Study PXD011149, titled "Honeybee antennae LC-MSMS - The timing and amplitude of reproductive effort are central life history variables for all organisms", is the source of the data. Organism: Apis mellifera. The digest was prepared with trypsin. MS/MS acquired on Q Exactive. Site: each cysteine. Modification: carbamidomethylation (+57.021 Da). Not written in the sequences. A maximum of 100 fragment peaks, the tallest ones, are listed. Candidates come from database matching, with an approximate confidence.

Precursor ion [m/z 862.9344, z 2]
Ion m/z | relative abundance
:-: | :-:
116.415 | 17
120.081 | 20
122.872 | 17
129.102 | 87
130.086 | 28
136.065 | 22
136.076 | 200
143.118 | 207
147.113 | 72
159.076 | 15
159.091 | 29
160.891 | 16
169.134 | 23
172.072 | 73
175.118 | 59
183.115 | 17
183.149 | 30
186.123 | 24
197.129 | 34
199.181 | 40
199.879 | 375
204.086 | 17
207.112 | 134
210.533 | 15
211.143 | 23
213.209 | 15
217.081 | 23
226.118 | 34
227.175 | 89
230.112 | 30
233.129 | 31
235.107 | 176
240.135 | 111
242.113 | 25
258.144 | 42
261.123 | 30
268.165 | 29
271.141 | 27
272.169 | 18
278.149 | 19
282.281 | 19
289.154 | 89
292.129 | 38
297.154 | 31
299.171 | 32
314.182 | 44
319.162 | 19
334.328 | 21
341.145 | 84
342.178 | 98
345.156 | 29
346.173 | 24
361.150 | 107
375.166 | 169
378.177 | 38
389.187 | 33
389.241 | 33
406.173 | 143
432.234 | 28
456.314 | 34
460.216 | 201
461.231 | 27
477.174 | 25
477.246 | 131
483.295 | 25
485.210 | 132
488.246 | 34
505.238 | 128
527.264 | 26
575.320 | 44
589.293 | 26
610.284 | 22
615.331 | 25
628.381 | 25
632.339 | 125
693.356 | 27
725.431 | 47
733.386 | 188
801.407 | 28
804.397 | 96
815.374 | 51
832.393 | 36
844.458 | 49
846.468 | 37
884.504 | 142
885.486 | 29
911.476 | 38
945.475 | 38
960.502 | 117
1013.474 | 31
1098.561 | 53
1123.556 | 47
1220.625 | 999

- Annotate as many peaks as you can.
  {"129.10": "y1-H2O", "130.09": "y1-NH3", "136.08": "imm. Y", "147.11": "y1", "159.09": "imm. W", "207.11": "a2", "235.11": "b2", "258.14": "y2-H2O", "271.14": "internal GNV", "292.13": "b3", "342.18": "internal AGNV", "345.16": "internal TGW", "375.17": "internal PYN", "378.18": "a4", "389.24": "y3", "406.17": "b4", "477.25": "a5", "488.25": "internal PYNI", "505.24": "b5", "575.32": "y4", "589.29": "internal PYNIT", "632.34": "y5", "733.39": "y6", "846.47": "y7", "960.50": "y8", "1220.63": "y10"}

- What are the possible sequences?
  YAGNVPYNITGWLEK
Chance of being right: 0.99

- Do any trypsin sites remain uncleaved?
  No missed cleavages.

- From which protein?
  Myosin heavy chain, muscle isoform X13 (LOC409843, A0A7M7IMM0), residues 584 to 598.